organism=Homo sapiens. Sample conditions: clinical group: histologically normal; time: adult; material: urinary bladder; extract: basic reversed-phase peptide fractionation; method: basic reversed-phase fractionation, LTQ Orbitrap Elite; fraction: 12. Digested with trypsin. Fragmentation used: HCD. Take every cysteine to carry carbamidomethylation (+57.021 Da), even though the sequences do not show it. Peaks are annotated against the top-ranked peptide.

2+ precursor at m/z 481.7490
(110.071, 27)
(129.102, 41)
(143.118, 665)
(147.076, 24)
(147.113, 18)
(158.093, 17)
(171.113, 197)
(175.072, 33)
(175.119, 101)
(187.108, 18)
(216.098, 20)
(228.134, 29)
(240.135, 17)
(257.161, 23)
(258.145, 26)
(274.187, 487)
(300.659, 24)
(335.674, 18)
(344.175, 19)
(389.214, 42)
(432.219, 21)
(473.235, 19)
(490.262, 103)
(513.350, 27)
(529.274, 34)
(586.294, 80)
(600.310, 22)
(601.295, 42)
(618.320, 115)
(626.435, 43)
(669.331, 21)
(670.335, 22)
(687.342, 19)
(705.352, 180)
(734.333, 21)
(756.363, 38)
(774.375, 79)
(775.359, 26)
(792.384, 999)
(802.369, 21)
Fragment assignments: y1 +R 175.119, y2 +V 274.187, y3 +N[Deamidated] 389.214, y4 +T 490.262, y5 +Q 618.320, y6 +S 705.352, y7 +S 792.384, b2 +AV 171.113, b3 +S 258.145, b5 +SQ 473.235, y1-NH3 158.093, y2-NH3 257.161, y5-H2O 600.310, y5-NH3 601.295, y5-H2O^2 300.659, y6-H2O 687.342, y6-H2O^2 344.175, y7-H2O 774.375, y7-NH3 775.359, b3-H2O 240.135, a2 143.118, internal SS-CO 147.076, internal SS 175.072, internal VS 187.108, internal SQ 216.098
Ranked matches:
  AVSSQTN[Deamidated]VR, 0.99
PTMs: deamidation on N7
Chemical formula: C38H67N13O16
Precursor error: +0.6 ppm
Bonds covered: 7 of 8
Species: Homo sapiens
Precursor neutral mass: 961.483 Da